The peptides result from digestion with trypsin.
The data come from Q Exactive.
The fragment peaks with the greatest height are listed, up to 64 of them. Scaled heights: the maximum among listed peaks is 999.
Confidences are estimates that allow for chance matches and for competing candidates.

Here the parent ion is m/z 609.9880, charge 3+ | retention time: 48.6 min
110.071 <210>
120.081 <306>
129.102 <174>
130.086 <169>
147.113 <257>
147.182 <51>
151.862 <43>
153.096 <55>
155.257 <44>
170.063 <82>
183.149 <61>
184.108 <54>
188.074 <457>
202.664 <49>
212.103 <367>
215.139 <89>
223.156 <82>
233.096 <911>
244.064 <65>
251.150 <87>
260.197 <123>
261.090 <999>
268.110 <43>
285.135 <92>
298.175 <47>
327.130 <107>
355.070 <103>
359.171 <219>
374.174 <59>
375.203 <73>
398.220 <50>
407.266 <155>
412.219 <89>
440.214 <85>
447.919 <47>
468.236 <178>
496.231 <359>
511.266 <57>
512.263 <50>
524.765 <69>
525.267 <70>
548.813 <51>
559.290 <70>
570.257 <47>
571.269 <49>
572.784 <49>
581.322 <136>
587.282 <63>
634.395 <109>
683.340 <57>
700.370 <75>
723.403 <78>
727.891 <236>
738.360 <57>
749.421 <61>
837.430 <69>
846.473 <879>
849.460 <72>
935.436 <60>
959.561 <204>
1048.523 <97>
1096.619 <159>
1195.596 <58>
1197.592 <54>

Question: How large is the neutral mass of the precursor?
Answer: 1826.942 Da = 3 × (m/z − 1.00728).

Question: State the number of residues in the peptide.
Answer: 15 residues.

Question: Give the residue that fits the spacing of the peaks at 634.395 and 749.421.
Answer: The gap amounts to 115.026; the matching residue is aspartate (D) at residue mass 115.027.

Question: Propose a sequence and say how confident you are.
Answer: MELPNFHIPDNLFLK (confidence 99%)

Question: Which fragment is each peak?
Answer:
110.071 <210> Imm-H
120.081 <306> Imm-F
129.102 <174> y1-H2O
130.086 <169> y1-NH3
147.113 <257> y1
147.182 <51> ?
151.862 <43> ?
153.096 <55> ?
155.257 <44> ?
170.063 <82> ?
183.149 <61> ?
184.108 <54> PN-CO internal
188.074 <457> ?
202.664 <49> ?
212.103 <367> PN internal
215.139 <89> ?
223.156 <82> HI-CO internal
233.096 <911> a2
244.064 <65> ?
251.150 <87> HI internal
260.197 <123> y2
261.090 <999> b2
268.110 <43> ?
285.135 <92> FH internal
298.175 <47> ?
327.130 <107> PDN internal
355.070 <103> ?
359.171 <219> PNF internal
374.174 <59> b3
375.203 <73> NLF internal
398.220 <50> FHI internal
407.266 <155> y3
412.219 <89> ?
440.214 <85> IPDN internal
447.919 <47> ?
468.236 <178> ?
496.231 <359> PNFH internal
511.266 <57> ?
512.263 <50> NFHI internal
524.765 <69> ?
525.267 <70> ?
548.813 <51> y9(2+)
559.290 <70> ?
570.257 <47> ?
571.269 <49> ?
572.784 <49> ?
581.322 <136> ?
587.282 <63> PDNLF internal
634.395 <109> y5
683.340 <57> ?
700.370 <75> PDNLFL internal
723.403 <78> ?
727.891 <236> y12(2+)
738.360 <57> ?
749.421 <61> y6
837.430 <69> ?
846.473 <879> y7
849.460 <72> ?
935.436 <60> ?
959.561 <204> y8
1048.523 <97> ?
1096.619 <159> y9
1195.596 <58> ?
1197.592 <54> ?